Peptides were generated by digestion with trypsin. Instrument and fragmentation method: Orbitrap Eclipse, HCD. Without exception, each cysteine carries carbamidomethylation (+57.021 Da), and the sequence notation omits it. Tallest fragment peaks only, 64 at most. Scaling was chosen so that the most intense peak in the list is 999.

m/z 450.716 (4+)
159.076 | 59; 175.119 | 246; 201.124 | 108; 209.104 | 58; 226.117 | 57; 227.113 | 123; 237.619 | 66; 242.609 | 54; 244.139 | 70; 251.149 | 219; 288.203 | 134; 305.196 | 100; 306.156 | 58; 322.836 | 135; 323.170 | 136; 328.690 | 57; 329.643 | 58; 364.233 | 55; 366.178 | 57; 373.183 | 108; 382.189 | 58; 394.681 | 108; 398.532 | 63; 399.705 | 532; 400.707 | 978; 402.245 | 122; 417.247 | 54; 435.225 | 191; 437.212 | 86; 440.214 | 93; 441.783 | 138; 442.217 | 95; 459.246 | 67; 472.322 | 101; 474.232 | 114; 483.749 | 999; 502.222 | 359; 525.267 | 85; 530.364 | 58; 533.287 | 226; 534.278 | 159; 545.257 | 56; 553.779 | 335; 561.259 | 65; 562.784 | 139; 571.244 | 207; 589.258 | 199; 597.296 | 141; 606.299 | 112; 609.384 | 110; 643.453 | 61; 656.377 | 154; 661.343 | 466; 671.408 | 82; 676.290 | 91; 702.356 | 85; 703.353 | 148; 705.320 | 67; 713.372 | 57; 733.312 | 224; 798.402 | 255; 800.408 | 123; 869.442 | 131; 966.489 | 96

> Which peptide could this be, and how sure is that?
SREESSGTPAHQMNLR
Estimated probability: 99%

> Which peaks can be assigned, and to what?
159.076 is int(GT), 175.119 is y1, 209.104 is int(AH), 227.113 is b2-17, 242.609 is b4-18(2+), 244.139 is b2, 288.203 is y2, 306.156 is int(PAH), 322.836 is y8(3+), 323.170 is y8(3+) iso1, 329.643 is b6-18(2+), 373.183 is b3, 399.705 is y6(2+), 402.245 is y3, 435.225 is y7(2+), 474.232 is a4, 483.749 is y8(2+), 502.222 is b4, 525.267 is y9-18(2+), 533.287 is y4, 534.278 is y9(2+), 553.779 is y10-18(2+), 561.259 is b11-18(2+), 562.784 is y10(2+), 571.244 is b5-18, 589.258 is b5, 597.296 is y11-18(2+), 606.299 is y11(2+), 661.343 is y5, 676.290 is b6, 705.320 is a7, 733.312 is b7, 798.402 is y6, 869.442 is y7, 966.489 is y8

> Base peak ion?
The ion y8(2+) gives the peak at m/z 483.749; it corresponds to the last 8 residues (PAHQMNLR), charge 2+.